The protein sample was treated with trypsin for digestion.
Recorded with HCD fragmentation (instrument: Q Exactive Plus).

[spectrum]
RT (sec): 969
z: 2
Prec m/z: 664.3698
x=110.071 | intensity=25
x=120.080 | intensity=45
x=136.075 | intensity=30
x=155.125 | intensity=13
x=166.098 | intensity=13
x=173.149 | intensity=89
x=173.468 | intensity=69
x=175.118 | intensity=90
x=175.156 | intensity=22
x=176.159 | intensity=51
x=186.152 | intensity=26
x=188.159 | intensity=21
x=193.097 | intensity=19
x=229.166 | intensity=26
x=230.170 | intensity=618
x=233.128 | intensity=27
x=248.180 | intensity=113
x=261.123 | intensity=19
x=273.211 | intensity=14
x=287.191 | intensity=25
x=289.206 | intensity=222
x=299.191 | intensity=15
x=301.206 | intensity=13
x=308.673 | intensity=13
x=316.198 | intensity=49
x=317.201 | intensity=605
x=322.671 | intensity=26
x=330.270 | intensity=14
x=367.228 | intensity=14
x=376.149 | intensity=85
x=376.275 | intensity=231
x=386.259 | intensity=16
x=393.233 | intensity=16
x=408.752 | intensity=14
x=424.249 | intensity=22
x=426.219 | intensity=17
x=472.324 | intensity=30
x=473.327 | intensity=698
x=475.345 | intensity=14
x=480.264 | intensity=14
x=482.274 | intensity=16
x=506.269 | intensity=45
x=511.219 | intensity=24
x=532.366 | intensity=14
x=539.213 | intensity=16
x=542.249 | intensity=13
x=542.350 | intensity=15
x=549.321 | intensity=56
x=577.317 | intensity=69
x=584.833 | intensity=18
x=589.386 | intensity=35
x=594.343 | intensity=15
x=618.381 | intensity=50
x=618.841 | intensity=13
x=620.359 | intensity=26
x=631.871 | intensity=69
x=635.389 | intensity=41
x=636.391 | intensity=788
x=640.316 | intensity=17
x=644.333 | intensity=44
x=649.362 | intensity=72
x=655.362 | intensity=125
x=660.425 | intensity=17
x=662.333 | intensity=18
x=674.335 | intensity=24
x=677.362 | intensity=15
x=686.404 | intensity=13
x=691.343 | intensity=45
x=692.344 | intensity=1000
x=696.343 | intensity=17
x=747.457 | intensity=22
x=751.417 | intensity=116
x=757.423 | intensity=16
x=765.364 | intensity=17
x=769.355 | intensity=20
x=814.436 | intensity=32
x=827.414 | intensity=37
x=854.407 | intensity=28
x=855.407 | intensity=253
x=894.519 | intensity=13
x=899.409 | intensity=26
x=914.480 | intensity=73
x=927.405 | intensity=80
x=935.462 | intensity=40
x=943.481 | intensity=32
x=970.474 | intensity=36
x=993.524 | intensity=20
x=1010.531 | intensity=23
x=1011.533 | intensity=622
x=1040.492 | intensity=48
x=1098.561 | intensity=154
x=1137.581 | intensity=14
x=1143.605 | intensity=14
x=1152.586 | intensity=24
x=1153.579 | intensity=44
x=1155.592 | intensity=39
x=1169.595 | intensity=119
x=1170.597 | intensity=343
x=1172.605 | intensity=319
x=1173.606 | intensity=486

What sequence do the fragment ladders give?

The 2+ precursor ion, m/z 664.3698, has neutral mass 1326.725 Da.

Reading the y ions from the C-terminus, with water plus a proton (19.018) as the start:
y1 376.275: +357.257 = K(+229.16)
y2 473.327: +97.052 = P
y3 636.391: +163.064 = Y
y4 751.417: +115.026 = D
y5 914.480: +163.063 = Y
y6 1011.533: +97.053 = P
Between the last y ion and the whole peptide (MH+): 316.20 = S with the terminal +229.16

b-ion ladder, read starting at the N-terminus, from a single proton (1.007):
b1 317.201: +316.194 = S with the terminal +229.16
b3 577.317: +260.116 = a gap (could be L/I + M(+15.99), or P + Y, in either order)
b4 692.344: +115.027 = D
b5 855.407: +163.063 = Y
Between the last b ion and the whole peptide (MH+ - H2O): 454.31 = a gap (could be K(+229.16) + P, in either order)

Sequence matched: (+229.16)-SPYDYPK(+229.16) (theoretical mass 1326.723 Da).

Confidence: very strong
Explained peaks:
  136.075 imm. Y
  230.170 whole tag
  233.128 int(PY-CO)
  261.123 int(PY)
  289.206 a(1)
  317.201 b(1)
  376.149 int(PYD)
  376.275 y(1)
  386.259 a(2)
  473.327 y(2)
  506.269 y(6)(2+)
  539.213 int(PYDY)
  549.321 a(3)
  577.317 b(3)
  618.381 y(3)-H2O
  636.391 y(3)
  655.362 parent-H2O(2+)
  674.335 b(4)-H2O
  692.344 b(4)
  751.417 y(4)
  827.414 a(5)
  855.407 b(5)
  914.480 y(5)
  993.524 y(6)-H2O
  1011.533 y(6)